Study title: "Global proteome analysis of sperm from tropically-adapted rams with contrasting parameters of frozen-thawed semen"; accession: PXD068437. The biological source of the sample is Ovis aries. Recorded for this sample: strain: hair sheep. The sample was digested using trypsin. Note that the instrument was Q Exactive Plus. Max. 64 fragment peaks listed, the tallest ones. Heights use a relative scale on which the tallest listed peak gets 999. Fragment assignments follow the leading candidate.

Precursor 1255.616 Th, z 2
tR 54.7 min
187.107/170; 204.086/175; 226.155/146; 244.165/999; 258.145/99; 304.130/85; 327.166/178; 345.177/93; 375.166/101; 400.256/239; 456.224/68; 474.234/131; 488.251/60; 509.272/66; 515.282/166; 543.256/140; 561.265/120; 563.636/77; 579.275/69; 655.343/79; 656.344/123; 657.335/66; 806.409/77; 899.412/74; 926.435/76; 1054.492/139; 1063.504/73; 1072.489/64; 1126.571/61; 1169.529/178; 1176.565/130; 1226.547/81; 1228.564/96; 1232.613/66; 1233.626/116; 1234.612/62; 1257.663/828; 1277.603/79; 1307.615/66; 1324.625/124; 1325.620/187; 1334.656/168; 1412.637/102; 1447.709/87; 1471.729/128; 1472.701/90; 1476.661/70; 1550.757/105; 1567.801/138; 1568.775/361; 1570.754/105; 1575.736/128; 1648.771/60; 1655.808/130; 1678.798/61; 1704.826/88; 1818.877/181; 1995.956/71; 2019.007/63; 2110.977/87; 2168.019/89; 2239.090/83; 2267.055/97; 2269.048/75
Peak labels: 244.17 is y2; 400.26 is y4; 515.28 is y5; 806.41 is y7; 1063.50 is y9; 1233.63 is y11; 1471.73 is y13; 1568.78 is y14; 1655.81 is y15; 1818.88 is y16; 2019.01 is y18; 187.11 is b2; 258.15 is b3; 345.18 is b4; 579.28 is b6; 1176.57 is b11; 1277.60 is b12; 1334.66 is b13; 1447.71 is b14; 1704.83 is b16; 1995.96 is b18; 2110.98 is b19; 2168.02 is b20; 2267.06 is b21; 226.16 is y2-H2O; 1550.76 is y14-H2O; 327.17 is b4-H2O; 474.23 is b5-H2O; 561.27 is b6-H2O
Shortlist:
1. SVASFSIYSPHTGIQEYQN[Deamidated]GVPK, 99%
Modifications: deamidation on N19 | Formula: C113H168N28O37 | Monoisotopic mass: 2509.2125 Da | Explained intensity: 53% | Bonds covered: 18 of 22 | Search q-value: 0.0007 | Residues whose order the peaks leave open: S1-V2, Q15-E16, Y17-Q18, P22-K23